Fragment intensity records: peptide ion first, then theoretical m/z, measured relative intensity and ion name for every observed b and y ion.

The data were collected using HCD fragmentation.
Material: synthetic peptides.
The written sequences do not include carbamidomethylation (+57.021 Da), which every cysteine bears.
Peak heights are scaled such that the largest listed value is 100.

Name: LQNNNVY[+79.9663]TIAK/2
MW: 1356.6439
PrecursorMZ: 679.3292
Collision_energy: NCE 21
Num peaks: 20
147.113 10 y1
218.150 16 y2
242.150 87 b2
331.234 5 y3
356.193 13 b3
432.282 12 y4
470.236 10 b4
558.758 33 y9 2+
584.279 7 b5
622.787 39 y10 2+
675.311 49 y5
683.347 12 b6
774.380 18 y6
888.423 20 y7
926.377 4 b7
1002.466 19 y8
1027.424 2 b8
1116.509 100 y9
1140.509 4 b9
1211.546 5 b10

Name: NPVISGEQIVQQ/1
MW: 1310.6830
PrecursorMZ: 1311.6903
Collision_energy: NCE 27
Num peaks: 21
147.076 1 y1
212.103 8 b2
275.135 11 y2
311.171 30 b3
374.203 7 y3
424.255 33 b4
487.287 3 y4
511.287 15 b5
568.309 5 b6
615.346 11 y5
697.352 32 b7
744.389 2 y6
801.410 7 y7
825.410 72 b8
888.442 18 y8
938.494 100 b9
1001.526 12 y9
1037.563 67 b10
1100.595 1 y10
1165.621 25 b11
1197.647 12 y11

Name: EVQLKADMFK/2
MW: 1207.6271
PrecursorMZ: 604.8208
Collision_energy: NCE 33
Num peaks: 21
147.113 95 y1
229.118 27 b2
294.181 53 y2
357.177 66 b3
370.194 5 y6 2+
425.222 59 y3
426.736 5 y7 2+
470.261 11 b4
490.765 38 y8 2+
540.249 10 y4
540.299 29 y9 2+
598.356 3 b5
611.286 90 y5
669.393 6 b6
739.381 100 y6
784.420 27 b7
852.465 95 y7
915.460 13 b8
980.523 52 y8
1062.529 5 b9
1079.592 3 y9

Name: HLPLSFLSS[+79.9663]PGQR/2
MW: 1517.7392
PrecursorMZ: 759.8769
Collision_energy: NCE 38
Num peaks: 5
175.119 27 y1
251.150 100 b2
457.252 67 y4
1058.467 4 y9
1268.604 9 y11

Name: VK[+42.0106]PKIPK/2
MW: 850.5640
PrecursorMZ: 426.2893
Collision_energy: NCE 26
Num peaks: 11
147.113 3 y1
244.166 33 y2
270.181 53 b2
291.702 2 y5 2+
353.237 3 b6 2+
357.250 6 y3
376.755 15 y6 2+
485.345 1 y4
582.397 100 y5
608.413 11 b5
752.503 3 y6

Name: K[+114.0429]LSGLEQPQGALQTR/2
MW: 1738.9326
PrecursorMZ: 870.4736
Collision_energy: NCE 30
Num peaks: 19
175.119 3 y1
276.167 3 y2
356.229 7 b2
404.225 3 y3
443.261 6 b3
500.283 2 b4
517.309 4 y4
588.346 1 y5
613.367 5 b5
645.368 5 y6
742.409 3 b6
773.426 1 y7
870.468 100 b7
998.538 9 y9
1127.580 10 y10
1240.664 2 y11
1297.686 8 y12
1384.718 16 y13
1497.802 1 y14

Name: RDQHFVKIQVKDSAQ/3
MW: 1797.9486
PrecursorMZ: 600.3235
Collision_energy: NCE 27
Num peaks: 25
147.076 100 y1
218.114 9 y2
269.130 6 b4 2+
272.135 8 b2
305.146 4 y3
342.664 37 b5 2+
392.198 25 b6 2+
444.743 5 y8 2+
456.246 36 b7 2+
508.790 26 y9 2+
512.788 30 b8 2+
537.253 16 b4
548.267 18 y5
558.325 5 y10 2+
576.817 13 b9 2+
626.352 18 b10 2+
647.336 13 y6
690.399 10 b11 2+
747.912 13 b12 2+
775.394 22 y7
783.390 28 b6
791.428 10 b13 2+
826.947 64 b14 2+
888.479 22 y8
1016.573 14 y9

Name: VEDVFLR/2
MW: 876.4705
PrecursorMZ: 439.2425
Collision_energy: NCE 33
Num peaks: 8
175.119 19 y1
229.118 16 b2
288.203 7 y2
344.145 13 b3
435.271 23 y3
534.340 42 y4
649.367 100 y5
778.409 62 y6

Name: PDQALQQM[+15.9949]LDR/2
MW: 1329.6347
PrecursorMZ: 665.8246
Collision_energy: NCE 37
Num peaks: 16
175.119 70 y1
213.087 72 b2
290.146 14 y2
341.146 100 b3
403.230 15 y3
412.183 44 b4
460.237 1 y7 2+
525.267 7 b5
550.265 13 y4
653.325 2 b6
678.324 18 y5
806.383 24 y6
919.467 20 y7
990.504 14 y8
1118.562 5 y9
1233.589 9 y10

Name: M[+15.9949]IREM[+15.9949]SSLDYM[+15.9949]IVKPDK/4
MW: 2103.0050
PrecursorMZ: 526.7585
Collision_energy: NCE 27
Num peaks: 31
147.113 29 y1
261.127 8 b2
273.639 8 b4 2+
347.157 32 b5 2+
350.224 5 y6 2+
359.193 37 y3
390.673 13 b6 2+
413.221 8 y10 3+
423.741 11 y7 2+
434.189 5 b7 2+
487.287 26 y4
505.273 61 y8 2+
546.270 13 b4
548.244 18 b9 2+
562.786 79 y9 2+
586.356 37 y5
615.302 68 y15 3+
619.328 100 y10 2+
629.776 8 b10 2+
652.997 21 y16 3+
662.844 45 y11 2+
693.306 13 b5
699.440 29 y6
703.293 8 b11 2+
706.361 39 y12 2+
780.338 5 b6
846.475 11 y7
867.370 8 b7
980.454 3 b8
1095.481 5 b9
1124.566 3 y9

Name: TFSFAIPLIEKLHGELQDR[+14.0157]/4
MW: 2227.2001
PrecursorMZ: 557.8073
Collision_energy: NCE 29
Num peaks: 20
189.135 3 y1
249.123 12 b2
336.155 2 b3
521.295 36 y13 3+
545.304 2 y4
554.261 2 b5
555.307 3 y9 2+
558.989 4 y14 3+
619.828 6 y10 2+
631.691 1 y16 3+
660.702 4 y17 3+
667.345 1 b6
676.370 16 y11 2+
731.368 7 y6
732.912 8 y12 2+
781.438 100 y13 2+
837.981 5 y14 2+
868.427 7 y7
873.499 12 y15 2+
981.511 5 y8

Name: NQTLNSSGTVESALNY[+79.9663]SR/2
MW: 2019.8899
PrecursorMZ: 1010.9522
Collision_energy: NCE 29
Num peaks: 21
175.119 7 y1
243.109 100 b2
262.151 29 y2
344.156 44 b3
457.241 10 b4
505.181 32 y3
571.283 12 b5
619.224 58 y4
658.315 11 b6
732.308 40 y5
803.345 47 y6
890.377 75 y7
1019.419 67 y8
1118.488 47 y9
1219.535 27 y10
1276.557 92 y11
1363.589 65 y12
1450.621 71 y13
1564.664 97 y14
1677.748 48 y15
1778.796 14 y16

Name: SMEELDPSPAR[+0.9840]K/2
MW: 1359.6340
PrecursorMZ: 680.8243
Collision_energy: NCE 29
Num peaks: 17
147.113 8 y1
219.080 33 b2
304.198 4 y2
328.690 4 y6 2+
348.122 24 b3
472.288 22 y4
477.165 29 b4
559.320 5 y5
571.788 2 y10 2+
590.249 9 b5
656.373 100 y6
705.276 10 b6
771.400 38 y7
884.484 20 y8
889.361 3 b8
1013.526 13 y9
1142.569 11 y10